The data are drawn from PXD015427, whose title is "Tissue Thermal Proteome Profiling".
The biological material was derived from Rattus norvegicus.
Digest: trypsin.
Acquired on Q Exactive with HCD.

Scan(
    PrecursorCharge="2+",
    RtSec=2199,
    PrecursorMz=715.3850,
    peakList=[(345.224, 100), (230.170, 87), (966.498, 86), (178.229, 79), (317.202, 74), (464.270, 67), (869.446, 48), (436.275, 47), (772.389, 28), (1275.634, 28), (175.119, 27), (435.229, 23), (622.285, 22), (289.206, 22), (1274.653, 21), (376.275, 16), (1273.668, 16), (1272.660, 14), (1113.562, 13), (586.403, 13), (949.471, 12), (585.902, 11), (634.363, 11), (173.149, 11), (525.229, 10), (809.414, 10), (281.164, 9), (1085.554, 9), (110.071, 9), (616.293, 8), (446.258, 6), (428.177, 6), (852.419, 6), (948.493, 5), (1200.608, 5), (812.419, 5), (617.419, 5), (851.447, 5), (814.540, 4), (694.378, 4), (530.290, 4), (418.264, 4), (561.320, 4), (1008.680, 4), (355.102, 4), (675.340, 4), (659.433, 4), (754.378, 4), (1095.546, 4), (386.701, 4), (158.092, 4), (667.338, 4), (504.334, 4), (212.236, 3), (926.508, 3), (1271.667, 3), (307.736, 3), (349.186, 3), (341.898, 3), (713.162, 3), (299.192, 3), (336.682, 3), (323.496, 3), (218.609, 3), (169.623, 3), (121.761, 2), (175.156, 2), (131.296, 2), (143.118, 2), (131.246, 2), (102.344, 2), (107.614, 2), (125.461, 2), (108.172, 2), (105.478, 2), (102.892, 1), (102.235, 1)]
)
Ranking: {"(+229.16)-SFPPPGSADGLR": "99%"}
Formula: C61[13C]4H101N16[15N]O19 | Monoisotopic mass: 1428.7564 Da | Explained intensity: 64% | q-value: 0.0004 | Protein match: Methylosome subunit pICln (Clns1a, Q04753) | Measured neutral mass: 1428.755 Da
Interpreted peaks:
  158.092 y1-NH3
  175.119 y1
  230.170 cleaved tag
  289.206 a1
  317.202 b1
  345.224 y3
  349.186 int PPPG
  386.701 y8^2
  428.177 int PGSAD
  435.229 y9^2
  436.275 a2
  446.258 b2-H2O
  464.270 b2
  525.229 int PPGSAD
  561.320 b3
  675.340 y7
  754.378 y8-H2O
  772.389 y8
  852.419 y9-NH3
  869.446 y9
  948.493 y10-H2O
  949.471 y10-NH3
  966.498 y10
  1085.554 b9
  1095.546 y11-H2O
  1113.562 y11